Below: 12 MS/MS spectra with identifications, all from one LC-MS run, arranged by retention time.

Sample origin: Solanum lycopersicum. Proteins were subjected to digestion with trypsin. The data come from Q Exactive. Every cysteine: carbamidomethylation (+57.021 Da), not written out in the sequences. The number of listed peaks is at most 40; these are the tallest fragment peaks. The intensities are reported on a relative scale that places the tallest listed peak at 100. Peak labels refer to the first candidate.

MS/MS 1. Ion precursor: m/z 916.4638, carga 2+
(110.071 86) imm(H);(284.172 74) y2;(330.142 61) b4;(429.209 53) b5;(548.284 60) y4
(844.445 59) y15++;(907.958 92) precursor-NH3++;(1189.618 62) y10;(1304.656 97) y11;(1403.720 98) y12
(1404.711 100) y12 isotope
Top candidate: GSGQVVDGDKEIVYTHK - 0.90
Mods: none
Calculated mass: 1830.9112 Da
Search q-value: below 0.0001
Order not shown by the fragments: G1-S2, G3-Q4, G8-V13, Y14-T15, H16-K17

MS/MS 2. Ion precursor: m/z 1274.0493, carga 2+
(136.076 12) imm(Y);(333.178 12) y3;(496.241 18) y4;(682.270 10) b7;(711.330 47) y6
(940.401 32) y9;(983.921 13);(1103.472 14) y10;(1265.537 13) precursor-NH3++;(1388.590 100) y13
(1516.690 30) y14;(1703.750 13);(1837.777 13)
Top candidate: TSYGGDTYGEKPTSYGGDNTYGEK - 0.90
Mods: none
Calculated mass: 2546.0721 Da
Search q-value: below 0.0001
Order not shown by the fragments: T1-T7, Y8-E10, P12-S14, G16-D18, N19-T20, G22-K24

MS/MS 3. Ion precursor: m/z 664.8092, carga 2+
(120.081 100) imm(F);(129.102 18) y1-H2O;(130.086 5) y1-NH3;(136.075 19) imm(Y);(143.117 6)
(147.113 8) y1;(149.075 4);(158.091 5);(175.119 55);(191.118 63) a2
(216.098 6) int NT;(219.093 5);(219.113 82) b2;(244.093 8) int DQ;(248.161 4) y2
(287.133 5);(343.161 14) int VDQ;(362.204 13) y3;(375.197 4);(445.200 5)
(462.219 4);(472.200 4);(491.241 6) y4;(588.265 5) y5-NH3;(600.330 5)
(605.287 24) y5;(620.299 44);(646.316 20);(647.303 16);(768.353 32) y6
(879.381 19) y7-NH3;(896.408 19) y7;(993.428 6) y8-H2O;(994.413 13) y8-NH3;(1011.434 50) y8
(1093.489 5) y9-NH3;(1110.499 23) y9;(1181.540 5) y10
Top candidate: FAVDQYNENTK - 0.99
Mods: none
Calculated mass: 1327.6044 Da
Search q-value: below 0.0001
Order not shown by the fragments: none

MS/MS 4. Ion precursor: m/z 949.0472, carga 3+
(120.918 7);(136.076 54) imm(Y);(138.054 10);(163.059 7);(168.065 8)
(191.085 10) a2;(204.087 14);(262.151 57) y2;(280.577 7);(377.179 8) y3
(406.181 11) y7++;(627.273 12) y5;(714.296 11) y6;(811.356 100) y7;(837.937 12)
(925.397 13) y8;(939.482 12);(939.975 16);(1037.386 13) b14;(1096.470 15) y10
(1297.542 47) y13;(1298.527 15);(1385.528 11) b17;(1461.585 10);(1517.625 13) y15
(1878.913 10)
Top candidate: SMGGGGGSGMGGGSYQGYGGSGNNPSSYDSR - 0.90
Mods: none
Calculated mass: 2844.1100 Da
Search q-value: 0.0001
Order not shown by the fragments: S1-S14, Y15-Q16, G19-S21, G22-N23, S27-Y28, S30-R31

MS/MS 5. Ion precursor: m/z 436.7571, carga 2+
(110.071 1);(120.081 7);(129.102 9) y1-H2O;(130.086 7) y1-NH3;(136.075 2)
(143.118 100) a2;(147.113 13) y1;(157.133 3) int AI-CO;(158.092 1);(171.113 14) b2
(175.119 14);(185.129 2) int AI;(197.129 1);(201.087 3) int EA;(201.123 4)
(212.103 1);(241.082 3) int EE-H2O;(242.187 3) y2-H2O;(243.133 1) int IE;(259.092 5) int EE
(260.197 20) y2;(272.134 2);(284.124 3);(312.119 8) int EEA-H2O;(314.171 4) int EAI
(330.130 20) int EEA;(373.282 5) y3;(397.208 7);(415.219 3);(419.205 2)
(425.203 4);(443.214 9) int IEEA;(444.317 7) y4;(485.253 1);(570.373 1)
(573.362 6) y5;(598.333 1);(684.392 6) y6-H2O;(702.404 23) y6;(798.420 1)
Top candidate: GIEEAILK - 0.99
Mods: none
Calculated mass: 871.5015 Da
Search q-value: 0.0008
Order not shown by the fragments: G1-I2

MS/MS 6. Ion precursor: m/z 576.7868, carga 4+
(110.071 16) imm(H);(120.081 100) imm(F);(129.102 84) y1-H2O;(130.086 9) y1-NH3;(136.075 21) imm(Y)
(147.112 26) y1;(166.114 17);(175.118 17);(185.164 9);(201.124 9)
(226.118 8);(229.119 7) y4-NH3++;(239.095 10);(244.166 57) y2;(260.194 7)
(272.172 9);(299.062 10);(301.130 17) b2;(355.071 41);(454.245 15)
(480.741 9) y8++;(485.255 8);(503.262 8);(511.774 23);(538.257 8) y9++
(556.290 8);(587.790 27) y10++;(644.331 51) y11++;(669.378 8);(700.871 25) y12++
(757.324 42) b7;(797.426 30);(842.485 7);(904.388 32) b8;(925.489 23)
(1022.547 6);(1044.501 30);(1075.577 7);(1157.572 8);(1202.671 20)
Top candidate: YHGLGNDFILVDNRDTTEPK - 0.90
Mods: none
Calculated mass: 2303.1182 Da
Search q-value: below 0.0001
Order not shown by the fragments: Y1-H2, G3-D7, N13-E18

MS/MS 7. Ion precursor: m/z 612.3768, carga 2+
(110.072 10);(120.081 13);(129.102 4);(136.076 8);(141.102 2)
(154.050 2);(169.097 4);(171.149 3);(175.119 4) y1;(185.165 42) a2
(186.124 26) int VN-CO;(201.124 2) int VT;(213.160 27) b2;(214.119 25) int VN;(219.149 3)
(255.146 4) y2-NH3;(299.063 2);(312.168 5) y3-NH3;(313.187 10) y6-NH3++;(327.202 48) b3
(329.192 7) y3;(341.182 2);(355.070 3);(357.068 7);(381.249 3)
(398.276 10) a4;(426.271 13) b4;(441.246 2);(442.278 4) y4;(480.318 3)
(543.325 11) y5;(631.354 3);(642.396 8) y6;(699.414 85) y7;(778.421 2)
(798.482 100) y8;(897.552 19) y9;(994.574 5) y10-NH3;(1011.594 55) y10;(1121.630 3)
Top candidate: LVNVVGVTLGPR - 0.99
Mods: none
Calculated mass: 1222.7398 Da
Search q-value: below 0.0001
Order not shown by the fragments: L1-V2, G10-P11

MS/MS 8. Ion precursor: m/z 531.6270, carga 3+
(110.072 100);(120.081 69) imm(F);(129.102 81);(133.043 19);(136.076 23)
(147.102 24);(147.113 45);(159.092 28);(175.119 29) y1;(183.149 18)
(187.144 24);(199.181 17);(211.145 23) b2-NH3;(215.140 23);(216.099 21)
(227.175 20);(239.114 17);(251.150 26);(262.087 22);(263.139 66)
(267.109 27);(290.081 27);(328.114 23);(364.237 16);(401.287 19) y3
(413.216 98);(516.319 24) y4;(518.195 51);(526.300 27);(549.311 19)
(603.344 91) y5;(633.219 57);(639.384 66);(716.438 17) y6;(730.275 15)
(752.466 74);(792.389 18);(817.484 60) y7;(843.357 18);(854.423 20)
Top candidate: KVDFNTATLSDIIR - 0.90
Mods: none
Calculated mass: 1591.8570 Da
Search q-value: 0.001
Order not shown by the fragments: K1-A7
Apparently also in the isolation window: CELDDPLILIHEK [z=3] - y1 147.113, b2 290.081, y3 413.216, b4 518.195, y4 526.300, b5 633.219, y5 639.384, b6 730.275, y6 752.466, b7 843.357

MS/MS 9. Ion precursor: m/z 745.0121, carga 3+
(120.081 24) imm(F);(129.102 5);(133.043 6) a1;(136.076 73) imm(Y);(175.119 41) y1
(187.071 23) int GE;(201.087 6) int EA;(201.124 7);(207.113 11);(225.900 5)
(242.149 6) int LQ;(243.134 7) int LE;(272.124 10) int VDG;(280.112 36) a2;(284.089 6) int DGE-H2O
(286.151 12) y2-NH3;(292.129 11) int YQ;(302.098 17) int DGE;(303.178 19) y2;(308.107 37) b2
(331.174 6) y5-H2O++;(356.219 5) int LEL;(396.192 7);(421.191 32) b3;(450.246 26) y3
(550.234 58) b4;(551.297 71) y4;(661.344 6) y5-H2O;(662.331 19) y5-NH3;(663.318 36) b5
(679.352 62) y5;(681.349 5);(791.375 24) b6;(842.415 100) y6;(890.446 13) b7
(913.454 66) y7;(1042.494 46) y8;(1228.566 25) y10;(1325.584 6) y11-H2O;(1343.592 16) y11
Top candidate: CFLELQVDGEEAYQTFQR - 0.99
Mods: only the fixed ones
Calculated mass: 2232.0157 Da
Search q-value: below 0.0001
Order not shown by the fragments: C1-F2, G9-E10

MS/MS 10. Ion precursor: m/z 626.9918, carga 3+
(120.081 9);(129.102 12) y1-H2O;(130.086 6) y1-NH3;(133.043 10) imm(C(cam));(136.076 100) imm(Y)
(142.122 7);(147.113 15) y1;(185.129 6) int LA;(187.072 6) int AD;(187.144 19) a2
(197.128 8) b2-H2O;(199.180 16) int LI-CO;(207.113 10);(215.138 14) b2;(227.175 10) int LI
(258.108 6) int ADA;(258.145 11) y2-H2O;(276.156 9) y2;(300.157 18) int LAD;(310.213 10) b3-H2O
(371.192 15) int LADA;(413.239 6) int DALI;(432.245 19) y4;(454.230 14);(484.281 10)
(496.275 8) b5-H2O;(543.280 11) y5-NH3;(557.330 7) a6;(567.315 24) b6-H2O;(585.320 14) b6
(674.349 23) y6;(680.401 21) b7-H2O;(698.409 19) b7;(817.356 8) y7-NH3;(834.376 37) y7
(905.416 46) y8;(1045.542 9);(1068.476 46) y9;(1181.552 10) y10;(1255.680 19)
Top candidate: LTLADALIYACNQGVEK - 0.99
Mods: only the fixed ones
Calculated mass: 1877.9557 Da
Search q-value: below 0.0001
Order not shown by the fragments: L1-T2, L3-A6, N12-Q13, G14-V15

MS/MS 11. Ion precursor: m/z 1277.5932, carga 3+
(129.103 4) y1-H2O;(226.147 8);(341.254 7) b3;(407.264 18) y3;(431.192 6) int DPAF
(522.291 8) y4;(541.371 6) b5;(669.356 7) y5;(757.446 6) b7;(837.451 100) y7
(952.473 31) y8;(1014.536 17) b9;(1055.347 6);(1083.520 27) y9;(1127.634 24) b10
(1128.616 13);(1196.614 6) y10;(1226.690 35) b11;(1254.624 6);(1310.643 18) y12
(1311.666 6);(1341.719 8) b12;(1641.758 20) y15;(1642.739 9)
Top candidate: KLVSLSEQELVDCDTTENQGCNGGLMDPAFDFIK - 0.90
Mods: only the fixed ones
Calculated mass: 3829.7485 Da
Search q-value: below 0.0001
Order not shown by the fragments: K1-V3, S4-L5, S6-E7, Q8-E9, C13-Q19, G20-N22, P28-A29, F32-K34

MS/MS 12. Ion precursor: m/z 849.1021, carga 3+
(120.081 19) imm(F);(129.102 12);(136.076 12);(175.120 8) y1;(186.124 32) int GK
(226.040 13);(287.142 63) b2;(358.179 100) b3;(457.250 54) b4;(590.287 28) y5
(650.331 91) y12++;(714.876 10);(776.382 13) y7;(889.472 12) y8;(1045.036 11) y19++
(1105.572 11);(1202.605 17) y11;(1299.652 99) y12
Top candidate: (ac)-MLAVFEQSIGKPPSELSVAQTDR - 0.90
Mods: acetylation on the N-terminus
Calculated mass: 2544.2894 Da
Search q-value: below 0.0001
Order not shown by the fragments: M1-L2, F5-K11, P13-E15, S17-V18, A19-D22